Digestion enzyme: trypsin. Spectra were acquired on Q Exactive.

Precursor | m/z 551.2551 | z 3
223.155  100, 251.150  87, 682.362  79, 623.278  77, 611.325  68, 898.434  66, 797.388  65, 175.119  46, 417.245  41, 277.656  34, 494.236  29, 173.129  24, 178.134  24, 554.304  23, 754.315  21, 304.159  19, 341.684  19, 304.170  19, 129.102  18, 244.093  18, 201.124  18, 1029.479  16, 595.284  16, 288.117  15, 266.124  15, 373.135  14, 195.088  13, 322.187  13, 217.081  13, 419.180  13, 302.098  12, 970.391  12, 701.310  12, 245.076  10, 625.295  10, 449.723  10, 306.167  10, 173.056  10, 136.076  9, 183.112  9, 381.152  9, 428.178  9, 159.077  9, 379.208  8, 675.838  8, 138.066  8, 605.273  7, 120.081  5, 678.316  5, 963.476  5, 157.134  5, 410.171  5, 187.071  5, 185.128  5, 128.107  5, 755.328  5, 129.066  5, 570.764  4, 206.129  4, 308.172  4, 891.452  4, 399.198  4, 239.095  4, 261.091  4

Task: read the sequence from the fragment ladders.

Precursor m/z 551.2551, charge 3+, neutral mass 1650.743 Da.

For the y series, read from the C-terminus and start from water plus a proton (19.018):
y1 175.119: +156.101 = R
y2 304.159: +129.040 = E
y3 417.245: +113.086 = L/I
y4 554.304: +137.059 = H
y5 611.325: +57.021 = G
y6 682.362: +71.037 = A
y7 797.388: +115.026 = D
y8 898.434: +101.046 = T
y9 1029.479: +131.045 = M
MH+ exceeds the last y ion by 622.27, corresponding to an unassigned stretch

Take a proton (1.007) as the start and read the b series from the N-terminus:
b2 251.150: +250.143 = a gap that may be H + L/I (this step gives no order)
b3 322.187: +71.037 = A
b4 379.208: +57.021 = G
b5 494.236: +115.028 = D
b6 623.278: +129.042 = E
b7 754.315: +131.037 = M
b9 970.391: +216.076 = a gap that may be C + L/I, or D + T, or E + S (this step gives no order)

What the steps support is <250.143>AGDEMTDAGHLER; they leave the rest open. L = Leu or Ile.

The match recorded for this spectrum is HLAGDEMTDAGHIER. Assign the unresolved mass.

HL weighs 250.143, for the gap of 250.143.
Whole peptide: calculated 1650.742 Da, measured 1650.743.

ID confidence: high, 99%
Annotation:
ion	m/z
a2	223.155
b2	251.150
y6	682.362
b6	623.278
y5	611.325
y8	898.434
y7	797.388
y1	175.119
y3	417.245
y4^2	277.656
b5	494.236
y4	554.304
b7	754.315
y2	304.159
y6^2	341.684
AGD internal	244.093
y9	1029.479
a6	595.284
TDA internal	288.117
AGH internal	266.124
AGDE internal	373.135
GH internal	195.088
b3	322.187
TD internal	217.081
b8-18^2	419.180
GDE internal	302.098
b9	970.391
y13^2	701.310
DE internal	245.076
y8^2	449.723
y5^2	306.167
GD internal	173.056
DAGH internal	381.152
DA-28 internal	159.077
b4	379.208
b6-18	605.273
LA-28 internal	157.134
DA internal	187.071
LA internal	185.128
AG internal	129.066
GHI internal	308.172
y7^2	399.198
EM internal	261.091